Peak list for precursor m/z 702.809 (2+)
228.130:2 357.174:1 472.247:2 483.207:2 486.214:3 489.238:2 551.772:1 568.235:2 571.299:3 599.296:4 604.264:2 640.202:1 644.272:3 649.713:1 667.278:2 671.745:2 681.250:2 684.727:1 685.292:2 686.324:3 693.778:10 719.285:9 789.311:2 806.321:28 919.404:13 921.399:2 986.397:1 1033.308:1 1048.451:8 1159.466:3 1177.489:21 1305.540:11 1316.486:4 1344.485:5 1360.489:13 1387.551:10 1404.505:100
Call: VQEEISDDEGGAR - 0.99
Elemental formula: C55H89N17O26 | Calculated monoisotopic mass: 1403.6165 Da | Matched intensity: 40% | Cleavages seen: 9 of 12 | Protein match: Tetraspanin Tsp3 (PDIGIT_LOCUS1056, A0A9W4U2K4) | Neutral mass: 1403.603 Da | Order taken from the database: E9-G11, A12-R13
What each peak is:
228.13  b2
357.17  b3
486.21  b4
489.24  y5
599.30  b5
604.26  y6
644.27  y12-18(2+)
686.32  b6
719.29  y7
806.32  y8
919.40  y9
1048.45  y10
1159.47  b11
1177.49  y11
1305.54  y12

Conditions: Organism(s): Periconia digitata. Recorded for this sample: strain: Y3 (CNCM I-4278); material: mycelium. The protein sample was treated with trypsin for digestion. Spectra from timsTOF Pro.